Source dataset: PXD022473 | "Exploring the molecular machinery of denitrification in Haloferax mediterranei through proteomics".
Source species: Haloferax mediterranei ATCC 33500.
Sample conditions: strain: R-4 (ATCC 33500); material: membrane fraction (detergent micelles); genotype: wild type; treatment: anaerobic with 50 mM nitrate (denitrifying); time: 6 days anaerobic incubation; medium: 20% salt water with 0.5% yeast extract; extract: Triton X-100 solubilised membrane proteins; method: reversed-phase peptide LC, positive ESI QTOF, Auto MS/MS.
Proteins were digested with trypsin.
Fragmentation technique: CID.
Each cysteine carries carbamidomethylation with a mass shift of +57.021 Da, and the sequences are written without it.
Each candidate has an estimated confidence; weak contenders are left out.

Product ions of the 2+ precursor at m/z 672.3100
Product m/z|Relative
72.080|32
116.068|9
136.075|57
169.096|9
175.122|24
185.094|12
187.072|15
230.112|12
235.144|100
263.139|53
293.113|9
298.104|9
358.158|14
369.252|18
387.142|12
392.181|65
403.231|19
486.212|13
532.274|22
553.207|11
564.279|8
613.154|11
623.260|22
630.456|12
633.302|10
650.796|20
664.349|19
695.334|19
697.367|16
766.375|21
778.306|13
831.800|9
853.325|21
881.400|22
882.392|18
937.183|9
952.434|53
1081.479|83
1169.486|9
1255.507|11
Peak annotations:
235.14 a2+
1081.48 y9+
392.18 b3+
136.08 immonium Y
263.14 b2+
952.43 y8+
72.08 immonium V
175.12 y1+
532.27 y4+
881.40 y7+
766.38 y6+
695.33 y5+
403.23 y3+
187.07 internal AD
358.16 internal EDL
1169.49 b10+
293.11 internal YE
Proposed peptides:
1) VYEADAYEDLR, 0.99
Mods: none | Chemical formula: C59H86N14O22 | Mass error: +1.0 ppm | Bonds covered: 8 of 10 | Observed mass: 1342.605 Da